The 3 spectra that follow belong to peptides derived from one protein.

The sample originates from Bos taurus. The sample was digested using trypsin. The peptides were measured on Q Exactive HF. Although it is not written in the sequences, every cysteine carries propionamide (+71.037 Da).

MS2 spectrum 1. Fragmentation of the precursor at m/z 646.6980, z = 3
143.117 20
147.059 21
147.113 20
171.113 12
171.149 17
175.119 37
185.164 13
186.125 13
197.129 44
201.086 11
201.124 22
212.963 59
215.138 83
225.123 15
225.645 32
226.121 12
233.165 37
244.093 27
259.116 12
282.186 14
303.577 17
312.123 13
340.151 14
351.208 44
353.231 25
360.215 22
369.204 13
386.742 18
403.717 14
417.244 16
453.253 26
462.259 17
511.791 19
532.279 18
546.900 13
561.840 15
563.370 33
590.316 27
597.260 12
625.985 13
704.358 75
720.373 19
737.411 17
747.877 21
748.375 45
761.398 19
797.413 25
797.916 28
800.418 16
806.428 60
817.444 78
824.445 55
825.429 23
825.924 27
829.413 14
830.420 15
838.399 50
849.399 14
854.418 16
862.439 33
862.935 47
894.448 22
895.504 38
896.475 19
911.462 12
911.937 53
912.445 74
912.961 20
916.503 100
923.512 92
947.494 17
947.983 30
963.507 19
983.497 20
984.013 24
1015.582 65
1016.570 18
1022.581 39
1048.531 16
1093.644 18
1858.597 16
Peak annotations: y1 = 147.113, y5 = 590.316, y6 = 704.358, y7 = 817.444, y8 = 916.503, y9 = 1015.582, b3 = 353.231, b4 2+ = 225.645, b5 = 563.370, b5 2+ = 282.186, b6 = 737.411, b6 2+ = 369.204, b7 = 824.445, b8 = 923.512, b8 2+ = 462.259, b9 = 1022.581, b9 2+ = 511.791, y7-NH3 = 800.418, b6-NH3 = 720.373, b7-H2O = 806.428, b7-H2O 2+ = 403.717, b8-H2O 2+ = 453.253
Likeliest peptide: RPVPLCSVVVINSQLDK
Match probability: 0.99

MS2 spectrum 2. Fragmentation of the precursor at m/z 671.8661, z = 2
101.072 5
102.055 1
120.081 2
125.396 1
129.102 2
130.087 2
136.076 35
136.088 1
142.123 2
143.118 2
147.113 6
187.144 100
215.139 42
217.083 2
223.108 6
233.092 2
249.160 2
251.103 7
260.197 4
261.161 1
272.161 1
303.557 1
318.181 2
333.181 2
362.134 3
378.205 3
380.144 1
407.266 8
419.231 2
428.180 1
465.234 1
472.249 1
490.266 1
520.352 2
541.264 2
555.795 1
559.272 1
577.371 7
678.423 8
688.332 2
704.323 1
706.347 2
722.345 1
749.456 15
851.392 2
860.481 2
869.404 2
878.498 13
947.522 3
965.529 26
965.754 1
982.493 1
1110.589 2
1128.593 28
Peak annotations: y1 = 147.113, y2 = 260.197, y3 = 407.266, y4 = 520.352, y5 = 577.371, y6 = 678.423, y7 = 749.456, y8 = 878.498, y9 = 965.529, y10 = 1128.593, b2 = 215.139, b3 = 378.205, b4 = 465.234, y1-H2O = 129.102, y1-NH3 = 130.087, y8-H2O = 860.481, y9-H2O = 947.522, y10-H2O = 1110.589, y10-H2O 2+ = 555.795, a2 = 187.144, SE internal = 217.083, YS-CO internal = 223.108, YS-H2O internal = 233.092, YS internal = 251.103, LF internal = 261.161, TGL internal = 272.161, GLF internal = 318.181, YSE-H2O internal = 362.134, YSE internal = 380.144, TGLF internal = 419.231, Imm-E = 102.055, Imm-F = 120.081, Imm-Y = 136.076
Likeliest peptide: TLYSEATGLFIK
Match probability: 0.99

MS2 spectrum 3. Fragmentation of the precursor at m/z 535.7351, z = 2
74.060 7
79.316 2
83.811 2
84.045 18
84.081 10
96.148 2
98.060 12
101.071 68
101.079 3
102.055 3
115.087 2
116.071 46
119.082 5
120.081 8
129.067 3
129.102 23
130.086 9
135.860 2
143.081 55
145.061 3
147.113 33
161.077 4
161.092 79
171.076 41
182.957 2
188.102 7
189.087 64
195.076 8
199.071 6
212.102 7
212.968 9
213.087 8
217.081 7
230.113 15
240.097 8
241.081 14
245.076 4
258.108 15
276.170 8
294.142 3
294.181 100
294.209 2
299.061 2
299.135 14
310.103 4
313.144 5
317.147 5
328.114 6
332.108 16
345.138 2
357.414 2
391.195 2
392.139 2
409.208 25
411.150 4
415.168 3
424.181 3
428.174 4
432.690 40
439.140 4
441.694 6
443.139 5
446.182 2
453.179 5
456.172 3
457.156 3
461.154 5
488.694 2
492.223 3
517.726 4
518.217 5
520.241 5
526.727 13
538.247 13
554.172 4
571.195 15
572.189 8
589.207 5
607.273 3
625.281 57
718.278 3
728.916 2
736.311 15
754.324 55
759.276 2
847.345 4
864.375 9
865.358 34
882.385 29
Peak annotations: y1 = 147.113, y2 = 294.181, y3 = 409.208, y4 = 538.247, y5 = 625.281, y5 2+ = 313.144, y6 = 754.324, y7 = 882.385, y7 2+ = 441.694, y8 2+ = 492.223, b2 = 189.087, b3 = 317.147, y1-H2O = 129.102, y1-NH3 = 130.086, y2-H2O = 276.170, y3-H2O = 391.195, y4-H2O = 520.241, y5-H2O = 607.273, y6-H2O = 736.311, y7-H2O = 864.375, y7-NH3 = 865.358, y7-H2O 2+ = 432.690, b2-H2O = 171.076, b3-H2O = 299.135, b4-H2O = 428.174, b7-H2O = 759.276, a2 = 161.092, precursor-H2O 2+ = 526.727, ES-H2O internal = 199.071, TQ-H2O internal = 212.102, ES internal = 217.081, TQ internal = 230.113, QE-H2O internal = 240.097, ED internal = 245.076, QE internal = 258.108, SED internal = 332.108, QES internal = 345.138, ESED internal = 461.154, Imm-T = 74.060, Imm-E-H2O = 84.045, Imm-K-NH3 = 84.081, Imm-Q = 101.071, Imm-E = 102.055, Imm-F = 120.081
Likeliest peptide: STQESEDFK
Match probability: 0.99

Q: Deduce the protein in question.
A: Acyl-coenzyme A thioesterase THEM4 (THEM4, A1A4L1).

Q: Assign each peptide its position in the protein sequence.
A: STQESEDFK (83-91), RPVPLCSVVVINSQLDK (183-199), TLYSEATGLFIK (218-229).

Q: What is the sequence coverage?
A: 38 of its 237 residues (16%).